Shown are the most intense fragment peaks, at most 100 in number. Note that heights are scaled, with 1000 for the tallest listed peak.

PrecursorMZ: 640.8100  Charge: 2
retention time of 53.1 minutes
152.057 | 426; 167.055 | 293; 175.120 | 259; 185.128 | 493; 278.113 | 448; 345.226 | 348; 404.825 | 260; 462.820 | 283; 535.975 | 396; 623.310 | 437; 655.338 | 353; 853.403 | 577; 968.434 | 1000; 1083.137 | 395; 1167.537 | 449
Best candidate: IAQDTEYN[Deamidated]GIR
Chance of being right: 98%
PTMs: deamidation on N8
Mass error: +0.8 ppm
Share of listed intensity explained: 56%
Backbone bonds with an ion: 7 of 10
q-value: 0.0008
Protein match: Flagellin (flaA, O67803)
Species: Aquifex aeolicus
Stretches of unproven order: T5-E6, Y7-N8, G9-I10
Explained peaks: 175.120 = y1; 345.226 = y3; 623.310 = y5; 853.403 = y7; 968.434 = y8; 1167.537 = y10; 185.128 = b2

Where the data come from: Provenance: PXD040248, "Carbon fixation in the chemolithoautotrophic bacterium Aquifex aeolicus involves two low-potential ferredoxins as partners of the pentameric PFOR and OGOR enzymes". Origin (species): Aquifex aeolicus. Conditions of this sample: strain: VF5; material: cells; medium: SME mineral medium with thiosulfate under H2/CO2; time: late exponential phase; extract: total protein extract (5% SDS), S-Trap digestion. Digested with trypsin. Tandem mass spectra were obtained on Q Exactive by means of HCD fragmentation.